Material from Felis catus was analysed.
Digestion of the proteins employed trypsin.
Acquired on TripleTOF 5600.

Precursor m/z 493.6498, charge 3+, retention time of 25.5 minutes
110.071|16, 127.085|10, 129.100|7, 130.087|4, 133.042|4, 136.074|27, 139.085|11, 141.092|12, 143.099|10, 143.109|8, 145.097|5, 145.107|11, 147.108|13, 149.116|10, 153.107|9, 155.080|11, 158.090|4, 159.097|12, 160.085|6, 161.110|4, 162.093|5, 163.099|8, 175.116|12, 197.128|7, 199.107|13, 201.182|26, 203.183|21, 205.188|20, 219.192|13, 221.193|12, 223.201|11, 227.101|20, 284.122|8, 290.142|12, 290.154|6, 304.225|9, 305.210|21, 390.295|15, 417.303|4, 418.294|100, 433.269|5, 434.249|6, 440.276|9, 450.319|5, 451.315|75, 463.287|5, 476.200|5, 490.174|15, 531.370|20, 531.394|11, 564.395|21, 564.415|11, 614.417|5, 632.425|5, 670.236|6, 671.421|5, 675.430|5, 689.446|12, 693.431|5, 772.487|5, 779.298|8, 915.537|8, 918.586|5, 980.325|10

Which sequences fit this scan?
(itraq8)-IITGPEIK(itraq8)
Conf.: firm, 99%

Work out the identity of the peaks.
284.12,int(GPE)
305.21,intact tag
390.30,a_1
418.29,b_1
451.32,y_1
564.40,y_2
614.42,b_3-H2O
632.43,b_3
675.43,y_3-H2O
689.45,b_4
772.49,y_4-H2O
915.54,b_6

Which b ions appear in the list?
b1, b3, b4 and b6.